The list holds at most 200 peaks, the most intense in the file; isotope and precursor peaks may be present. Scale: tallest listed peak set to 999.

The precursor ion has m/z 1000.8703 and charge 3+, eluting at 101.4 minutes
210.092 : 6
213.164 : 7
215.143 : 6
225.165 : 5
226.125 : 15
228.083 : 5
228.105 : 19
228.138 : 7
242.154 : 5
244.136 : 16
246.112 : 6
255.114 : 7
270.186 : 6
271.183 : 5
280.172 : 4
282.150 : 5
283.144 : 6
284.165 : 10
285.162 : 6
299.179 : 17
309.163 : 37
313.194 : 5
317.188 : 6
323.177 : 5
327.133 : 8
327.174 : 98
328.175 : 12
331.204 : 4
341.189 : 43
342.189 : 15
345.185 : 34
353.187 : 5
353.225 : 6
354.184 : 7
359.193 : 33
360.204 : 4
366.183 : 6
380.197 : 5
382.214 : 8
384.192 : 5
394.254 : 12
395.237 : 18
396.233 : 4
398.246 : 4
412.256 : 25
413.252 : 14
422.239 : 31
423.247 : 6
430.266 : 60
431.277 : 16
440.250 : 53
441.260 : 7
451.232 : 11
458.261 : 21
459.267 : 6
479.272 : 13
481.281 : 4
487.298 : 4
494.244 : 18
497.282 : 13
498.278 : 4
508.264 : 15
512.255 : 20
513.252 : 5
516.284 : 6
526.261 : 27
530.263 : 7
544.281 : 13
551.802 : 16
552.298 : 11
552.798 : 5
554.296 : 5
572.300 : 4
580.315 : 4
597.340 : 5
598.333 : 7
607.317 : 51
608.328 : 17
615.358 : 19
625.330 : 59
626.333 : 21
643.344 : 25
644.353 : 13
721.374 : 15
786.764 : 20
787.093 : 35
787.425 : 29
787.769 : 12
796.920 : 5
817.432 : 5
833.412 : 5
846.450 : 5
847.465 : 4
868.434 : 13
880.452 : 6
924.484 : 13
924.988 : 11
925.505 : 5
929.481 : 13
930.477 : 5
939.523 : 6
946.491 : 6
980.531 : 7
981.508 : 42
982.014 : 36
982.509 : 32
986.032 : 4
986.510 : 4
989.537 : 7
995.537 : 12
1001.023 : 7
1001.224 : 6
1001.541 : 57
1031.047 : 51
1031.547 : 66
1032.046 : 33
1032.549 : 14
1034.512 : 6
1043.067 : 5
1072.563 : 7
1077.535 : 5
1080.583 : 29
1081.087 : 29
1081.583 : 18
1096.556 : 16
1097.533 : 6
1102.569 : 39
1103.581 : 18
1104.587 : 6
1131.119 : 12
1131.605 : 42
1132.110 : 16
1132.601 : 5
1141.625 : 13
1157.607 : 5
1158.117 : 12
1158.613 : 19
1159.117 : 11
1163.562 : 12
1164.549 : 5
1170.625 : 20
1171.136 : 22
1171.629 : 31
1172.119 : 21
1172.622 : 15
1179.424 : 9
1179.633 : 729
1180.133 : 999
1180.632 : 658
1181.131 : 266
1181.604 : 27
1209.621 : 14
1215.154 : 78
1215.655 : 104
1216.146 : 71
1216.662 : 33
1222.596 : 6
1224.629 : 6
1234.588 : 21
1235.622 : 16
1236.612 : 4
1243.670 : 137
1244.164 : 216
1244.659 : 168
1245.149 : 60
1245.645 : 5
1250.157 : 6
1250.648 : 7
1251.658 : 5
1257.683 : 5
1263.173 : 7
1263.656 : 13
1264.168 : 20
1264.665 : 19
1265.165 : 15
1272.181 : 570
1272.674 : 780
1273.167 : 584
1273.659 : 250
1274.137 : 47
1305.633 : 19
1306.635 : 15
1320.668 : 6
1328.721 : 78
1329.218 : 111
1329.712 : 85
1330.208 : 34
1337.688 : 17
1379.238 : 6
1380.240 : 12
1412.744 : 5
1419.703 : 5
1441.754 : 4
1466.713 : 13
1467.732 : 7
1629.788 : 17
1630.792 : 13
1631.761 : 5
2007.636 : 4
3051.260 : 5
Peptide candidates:
- VGSTIGGAPTVVNGVVYVLDREQTGWAVR [strong, 90%]
Modified residues: none; Theoretical neutral mass: 2999.5829 Da; Bond coverage: 17 of 28; Taxon: Paracoccus denitrificans; Observed mass: 2999.589 Da; Residues whose order the peaks leave open: V1-S3, G14-V15, Y17-D20, T24-R29
Fragment matches: 345.185 y6(2+) | 359.193 internal GSTI | 430.266 a5 | 440.250 b5-H2O | 458.261 b5 | 459.267 b5 isotope | 497.282 b6-H2O | 551.802 y9(2+) | 554.296 b7-H2O | 572.300 b7 | 625.330 b8-H2O | 626.333 b8-H2O isotope | 643.344 b8 | 644.353 b8 isotope | 796.920 y13(2+) | 817.432 y7 | 846.450 y14(2+) | 924.484 y16(2+) | 924.988 y16(2+) isotope | 946.491 y8 | 981.508 y17(2+) | 982.014 y17(2+) isotope | 982.509 y17(2+) 2nd isotope | 1031.047 y18(2+) | 1031.547 y18(2+) isotope | 1032.046 y18(2+) 2nd isotope | 1032.549 y18(2+) 3rd isotope | 1080.583 y19(2+) | 1081.087 y19(2+) isotope | 1081.583 y19(2+) 2nd isotope | 1102.569 y9 | 1103.581 y9 isotope | 1104.587 y9 2nd isotope | 1131.119 y20(2+) | 1170.625 y21-H2O(2+) | 1171.136 y21-H2O(2+) isotope | 1171.629 y21-H2O(2+) 2nd isotope | 1179.633 y21(2+) | 1180.133 y21(2+) isotope | 1180.632 y21(2+) 2nd isotope | 1181.131 y21(2+) 3rd isotope | 1215.154 y22(2+) | 1215.655 y22(2+) isotope | 1216.146 y22(2+) 2nd isotope | 1243.670 y23(2+) | 1244.164 y23(2+) isotope | 1244.659 y23(2+) 2nd isotope | 1263.173 y24-H2O(2+) | 1263.656 y24-NH3(2+) | 1264.168 y24-NH3(2+) isotope | 1264.665 y24-NH3(2+) 2nd isotope | 1265.165 y24-NH3(2+) 3rd isotope | 1272.181 y24(2+) | 1272.674 y24(2+) isotope | 1273.167 y24(2+) 2nd isotope | 1273.659 y24(2+) 3rd isotope | 1328.721 y25(2+) | 1329.218 y25(2+) isotope | 1329.712 y25(2+) 2nd isotope | 1330.208 y25(2+) 3rd isotope | 1379.238 y26(2+) | 1412.744 y12-NH3
Further peaks fit a co-eluting peptide: NASVYEQLDLFGNVFER, charge 2, m/z 1000.99; its peaks: 451.232 y3 | 868.434 y7 | 1209.621 y10 | 1337.688 y11 | 1629.788 y13

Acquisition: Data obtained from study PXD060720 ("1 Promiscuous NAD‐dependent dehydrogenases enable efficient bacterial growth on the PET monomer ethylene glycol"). Material from Paracoccus denitrificans SD1 was analysed. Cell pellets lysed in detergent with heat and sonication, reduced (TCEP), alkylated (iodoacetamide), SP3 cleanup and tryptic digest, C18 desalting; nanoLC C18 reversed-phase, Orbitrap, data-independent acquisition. The sample: material: cells. Proteolytic enzyme: trypsin. Which instrument and fragmentation? Orbitrap Exploris 480 and HCD.